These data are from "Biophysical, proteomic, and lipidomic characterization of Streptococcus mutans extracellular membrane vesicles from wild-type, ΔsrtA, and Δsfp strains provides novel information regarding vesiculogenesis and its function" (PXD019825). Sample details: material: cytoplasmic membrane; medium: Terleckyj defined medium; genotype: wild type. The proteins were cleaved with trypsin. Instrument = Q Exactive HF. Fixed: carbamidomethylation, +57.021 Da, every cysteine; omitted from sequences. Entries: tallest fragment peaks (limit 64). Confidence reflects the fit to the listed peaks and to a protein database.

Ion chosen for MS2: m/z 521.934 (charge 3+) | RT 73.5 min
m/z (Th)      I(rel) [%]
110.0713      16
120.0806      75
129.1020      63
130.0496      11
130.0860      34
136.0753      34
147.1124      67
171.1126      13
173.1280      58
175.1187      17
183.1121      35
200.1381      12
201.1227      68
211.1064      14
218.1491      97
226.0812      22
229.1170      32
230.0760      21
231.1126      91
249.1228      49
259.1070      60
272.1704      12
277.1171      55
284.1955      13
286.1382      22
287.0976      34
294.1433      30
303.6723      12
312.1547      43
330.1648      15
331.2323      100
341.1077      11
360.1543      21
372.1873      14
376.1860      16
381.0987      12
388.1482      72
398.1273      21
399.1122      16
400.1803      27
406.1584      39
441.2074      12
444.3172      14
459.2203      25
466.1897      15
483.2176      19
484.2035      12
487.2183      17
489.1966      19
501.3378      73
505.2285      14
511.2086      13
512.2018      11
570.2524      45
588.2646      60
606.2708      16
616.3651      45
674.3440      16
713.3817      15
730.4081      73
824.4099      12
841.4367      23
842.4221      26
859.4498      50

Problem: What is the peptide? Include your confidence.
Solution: {"EFEVTVENDGIIAK": 0.99}

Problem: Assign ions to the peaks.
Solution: F immonium at 120.08, y1-18 at 129.10, y1-17 at 130.09, y1 at 147.11, int(GI) at 171.11, y2-18 at 200.14, y2-17 at 201.12, int(EV-18) at 211.11, y2 at 218.15, int(EV) at 229.12, int(ND) at 230.08, a2 at 249.12, b2-18 at 259.11, b2 at 277.12, int(GII) at 284.20, int(DGI) at 286.14, int(NDG) at 287.10, int(EVT-18) at 312.15, int(EVT) at 330.16, y3 at 331.23, int(FEV) at 376.19, b3-18 at 388.15, int(NDGI) at 400.18, b3 at 406.16, y4 at 444.32, b4-18 at 487.22, y5 at 501.34, b4 at 505.23, b5-18 at 588.26, b5 at 606.27, y6 at 616.37, y7-17 at 713.38, y7 at 730.41, y8-18 at 841.44, y8-17 at 842.42, y8 at 859.45

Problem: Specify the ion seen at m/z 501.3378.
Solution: The ion observed at m/z 501.3378 is y5. It represents the last 5 residues (GIIAK), charge 1+.

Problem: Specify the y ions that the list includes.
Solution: y1, y2, y3, y4, y5, y6, y7 and y8.

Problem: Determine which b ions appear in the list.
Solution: b2, b3, b4 and b5.

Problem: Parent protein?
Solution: Pyruvate kinase (pyk, A0AAX1K3G1), residues 169 to 182.